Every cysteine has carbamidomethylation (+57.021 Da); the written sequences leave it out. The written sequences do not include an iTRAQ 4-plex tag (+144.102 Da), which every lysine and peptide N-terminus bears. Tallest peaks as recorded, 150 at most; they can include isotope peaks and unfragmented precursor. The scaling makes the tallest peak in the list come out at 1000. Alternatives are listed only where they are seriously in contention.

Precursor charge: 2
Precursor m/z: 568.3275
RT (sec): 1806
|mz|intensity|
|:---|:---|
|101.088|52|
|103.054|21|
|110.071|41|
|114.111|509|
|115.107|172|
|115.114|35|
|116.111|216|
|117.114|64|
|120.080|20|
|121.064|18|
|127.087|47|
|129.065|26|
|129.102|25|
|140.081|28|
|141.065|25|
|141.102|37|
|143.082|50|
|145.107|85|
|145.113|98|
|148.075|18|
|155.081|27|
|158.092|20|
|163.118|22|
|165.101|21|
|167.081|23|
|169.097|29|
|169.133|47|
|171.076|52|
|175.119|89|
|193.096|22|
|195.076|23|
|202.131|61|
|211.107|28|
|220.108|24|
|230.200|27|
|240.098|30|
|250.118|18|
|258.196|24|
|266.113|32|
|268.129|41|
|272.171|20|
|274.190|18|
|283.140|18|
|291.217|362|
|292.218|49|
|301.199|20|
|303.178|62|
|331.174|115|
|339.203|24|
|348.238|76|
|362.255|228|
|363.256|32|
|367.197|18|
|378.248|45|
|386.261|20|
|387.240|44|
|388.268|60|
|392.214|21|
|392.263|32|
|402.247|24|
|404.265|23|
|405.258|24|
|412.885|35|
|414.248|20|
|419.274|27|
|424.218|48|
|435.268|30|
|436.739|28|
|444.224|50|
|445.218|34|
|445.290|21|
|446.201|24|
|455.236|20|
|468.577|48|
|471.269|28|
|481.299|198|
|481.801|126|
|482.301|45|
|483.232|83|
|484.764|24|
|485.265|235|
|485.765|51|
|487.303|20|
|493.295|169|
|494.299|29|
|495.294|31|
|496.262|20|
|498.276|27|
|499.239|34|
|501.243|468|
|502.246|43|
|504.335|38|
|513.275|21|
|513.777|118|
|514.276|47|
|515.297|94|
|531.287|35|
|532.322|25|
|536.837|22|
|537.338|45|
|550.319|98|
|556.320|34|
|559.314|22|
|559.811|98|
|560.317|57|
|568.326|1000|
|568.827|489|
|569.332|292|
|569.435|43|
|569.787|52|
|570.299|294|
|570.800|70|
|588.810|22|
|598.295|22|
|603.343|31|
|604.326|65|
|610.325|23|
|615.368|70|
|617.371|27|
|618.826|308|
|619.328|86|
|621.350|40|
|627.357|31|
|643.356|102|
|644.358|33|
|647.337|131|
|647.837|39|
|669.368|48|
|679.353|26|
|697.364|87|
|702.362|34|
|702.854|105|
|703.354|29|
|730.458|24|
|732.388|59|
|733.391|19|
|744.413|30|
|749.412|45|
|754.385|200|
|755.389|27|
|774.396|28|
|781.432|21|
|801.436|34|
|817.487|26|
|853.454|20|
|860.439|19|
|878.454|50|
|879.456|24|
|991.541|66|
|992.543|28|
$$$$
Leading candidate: LEQQMAK
Confidence in the match: 90%
Formula: C43[13C]6H86N12[15N]2O14S | Monoisotopic mass: 1134.6311 Da | Source protein: Coronin-1C (CORO1C, Q9ULV4) | Location: 465-471 | Protein's organism: Homo sapiens | Observed mass: 1134.640 Da | Order not fixed by the main ion series: none
Fragment ions:
291.217: y1
362.255: y2
493.295: y3
621.350: y4
749.412: y5
878.454: y6
258.196: b1
387.240: b2
515.297: b3
643.356: b4
774.396: b5
274.190: y1-NH3
603.343: y4-H2O
604.326: y4-NH3
732.388: y5-NH3
860.439: y6-H2O
498.276: b3-NH3
230.200: a1
487.303: a3
559.314: p-H2O++
559.811: p-NH3++
568.326: p++
114.111: tag reporter
115.107: tag reporter
115.114: tag reporter
116.111: tag reporter
117.114: tag reporter
292.218: y1 iso1
363.256: y2 iso1
494.299: y3 iso1
560.317: p-NH3++ iso1
568.827: p++ iso1
569.332: p++ iso2
644.358: b4 iso1
733.391: y5-NH3 iso1
879.456: y6 iso1

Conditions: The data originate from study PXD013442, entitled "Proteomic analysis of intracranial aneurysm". The sample was taken from Homo sapiens. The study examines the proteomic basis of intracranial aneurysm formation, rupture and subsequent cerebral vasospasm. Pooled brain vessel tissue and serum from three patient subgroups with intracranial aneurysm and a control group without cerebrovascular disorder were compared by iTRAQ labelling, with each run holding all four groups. Pooled tissue disrupted in liquid nitrogen, lysed in 0.5% SDS/100 mM TEAB, BCA assay; serum pooled and depleted with MARS-14 column; iTRAQ labelling; LC-MS/MS on LTQ Orbitrap. Conditions of this sample: material: brain vessel tissue; groups in itraq mix: control and three intracranial aneurysm subgroups (pooled). Protein cleavage by trypsin. Precursors were fragmented using HCD; instrument: LTQ Orbitrap.